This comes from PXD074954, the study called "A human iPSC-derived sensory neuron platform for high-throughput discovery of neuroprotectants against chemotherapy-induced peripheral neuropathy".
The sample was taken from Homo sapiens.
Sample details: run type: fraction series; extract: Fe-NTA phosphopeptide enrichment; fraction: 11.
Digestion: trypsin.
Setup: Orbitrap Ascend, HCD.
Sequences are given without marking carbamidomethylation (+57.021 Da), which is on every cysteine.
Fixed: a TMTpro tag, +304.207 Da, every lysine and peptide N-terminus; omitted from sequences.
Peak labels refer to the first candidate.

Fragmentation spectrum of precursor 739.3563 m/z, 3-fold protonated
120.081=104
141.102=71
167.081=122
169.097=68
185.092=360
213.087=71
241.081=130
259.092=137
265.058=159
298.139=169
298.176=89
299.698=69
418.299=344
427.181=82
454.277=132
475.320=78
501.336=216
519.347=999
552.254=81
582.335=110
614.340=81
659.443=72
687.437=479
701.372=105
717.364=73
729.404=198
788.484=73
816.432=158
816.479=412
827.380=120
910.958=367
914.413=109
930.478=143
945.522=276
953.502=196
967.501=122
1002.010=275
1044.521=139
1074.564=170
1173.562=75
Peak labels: 552.254 y4 | 827.380 y6 +FQ | 914.413 y7 +S | 418.299 b1 +L | 519.347 b2 +T | 687.437 b4 +PA | 816.479 b5 +E | 945.522 b6 +E | 1074.564 b7 +E | 910.958 b13 2+ | 967.501 b14 2+ +L | 185.092 y2-H3PO4 | 265.058 y2-H2O | 298.176 y3-H3PO4 | 454.277 y4-H3PO4 | 582.335 y5-H3PO4 | 729.404 y6-H3PO4 | 816.432 y7-H3PO4 | 930.478 y8-H3PO4 | 1044.521 y9-H3PO4 | 1173.562 y10-H3PO4 | 501.336 b2-H2O | 1002.010 b15-H3PO4 2+ | 659.443 a4 | 788.484 a5 | 141.102 int. PA-CO | 169.097 int. PA | 241.081 int. EE-H2O | 259.092 int. EE | 298.139 int. PAE | 427.181 int. PAEE | 120.081 immonium F
Peptide call: LTPAEEENNSFQRLS[Phospho]P - 99%
Modifications: phosphorylation on S15; Elemental formula: C86[13C]7H148N23[15N]2O35P; Precursor error: -0.5 ppm; Share of listed intensity explained: 89%; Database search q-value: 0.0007; Protein: Metaxin-3 (MTX3, Q5HYI7); Organism: Homo sapiens; Precursor neutral mass: 2215.047 Da